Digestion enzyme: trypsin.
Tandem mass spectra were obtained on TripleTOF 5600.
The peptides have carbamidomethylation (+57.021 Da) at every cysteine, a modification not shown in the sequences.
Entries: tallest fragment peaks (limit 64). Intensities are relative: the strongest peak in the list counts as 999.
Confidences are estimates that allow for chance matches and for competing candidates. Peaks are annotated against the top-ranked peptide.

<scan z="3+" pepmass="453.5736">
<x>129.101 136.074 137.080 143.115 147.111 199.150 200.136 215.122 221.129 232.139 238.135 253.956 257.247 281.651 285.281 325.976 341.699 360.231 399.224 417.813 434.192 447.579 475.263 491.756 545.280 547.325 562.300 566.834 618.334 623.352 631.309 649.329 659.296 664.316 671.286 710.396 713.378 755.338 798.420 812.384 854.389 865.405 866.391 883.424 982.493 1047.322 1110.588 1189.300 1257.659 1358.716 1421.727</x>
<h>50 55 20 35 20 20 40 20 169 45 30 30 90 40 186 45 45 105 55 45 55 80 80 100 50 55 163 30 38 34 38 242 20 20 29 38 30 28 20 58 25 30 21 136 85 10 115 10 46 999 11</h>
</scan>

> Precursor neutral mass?
With 1.00728 as the proton mass, (m/z − 1.00728) × 3 = 1357.699 Da.

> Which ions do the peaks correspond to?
{"147.111": "y1", "360.231": "y3", "475.263": "y4", "238.135": "y4^2", "562.300": "y5", "281.651": "y5^2", "649.329": "y6", "812.384": "y7", "883.424": "y8", "982.493": "y9", "491.756": "y9^2", "1110.588": "y10", "1257.659": "y11", "547.325": "b5", "710.396": "b6", "129.101": "y1-18", "631.309": "y6-18", "865.405": "y8-18", "866.391": "y8-17", "221.129": "a2", "136.074": "imm. Y"}

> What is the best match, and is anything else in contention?
TFKVAYSSDGRK
Confidence: 0.99

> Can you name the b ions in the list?
b5 and b6.

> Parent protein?
Milk fat globule EGF and factor V/VIII domain containing (A0A8D1FV82), residues 221 to 232 (other genes whose proteins hold it: 6).

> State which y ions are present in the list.
y1, y3, y4, y5, y6, y7, y8, y9, y10 and y11.